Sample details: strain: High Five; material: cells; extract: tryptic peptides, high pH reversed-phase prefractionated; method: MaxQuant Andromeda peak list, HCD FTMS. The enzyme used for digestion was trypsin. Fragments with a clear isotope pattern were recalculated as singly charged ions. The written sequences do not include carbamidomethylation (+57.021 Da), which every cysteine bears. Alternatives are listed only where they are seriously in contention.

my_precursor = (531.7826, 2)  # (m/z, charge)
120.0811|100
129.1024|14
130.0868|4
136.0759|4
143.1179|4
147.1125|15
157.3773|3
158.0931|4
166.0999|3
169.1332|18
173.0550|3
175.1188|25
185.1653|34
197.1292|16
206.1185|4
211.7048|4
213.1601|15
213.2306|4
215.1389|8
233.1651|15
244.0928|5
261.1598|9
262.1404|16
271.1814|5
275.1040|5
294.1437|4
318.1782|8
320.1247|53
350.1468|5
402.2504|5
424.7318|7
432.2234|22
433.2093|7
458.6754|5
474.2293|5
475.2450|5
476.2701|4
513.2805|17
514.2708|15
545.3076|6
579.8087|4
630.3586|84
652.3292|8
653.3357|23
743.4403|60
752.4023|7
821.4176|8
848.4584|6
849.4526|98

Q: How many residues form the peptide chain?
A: Length: 10 residues.

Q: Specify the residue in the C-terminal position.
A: Lysine, i.e. K.

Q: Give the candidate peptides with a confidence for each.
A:
* DGFLVVNGNK (0.99)

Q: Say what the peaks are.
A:
147.11	y1
261.16	y2
318.18	y3
432.22	y4
630.36	y6
743.44	y7
173.06	b2
320.12	b3
433.21	b4
129.10	y1-H2O
130.09	y1-NH3
514.27	b5-H2O
185.17	int(LV-CO)
213.16	int(LV)
120.08	imm(F)

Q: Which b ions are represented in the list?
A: b2, b3 and b4.

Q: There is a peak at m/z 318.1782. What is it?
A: At m/z 318.1782 the ion is y3, which denotes the last 3 residues (GNK), charge 1+.

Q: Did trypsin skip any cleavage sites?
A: No site was missed.

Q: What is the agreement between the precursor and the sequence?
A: A theoretical m/z of 531.7826 puts the error at +0.1 ppm.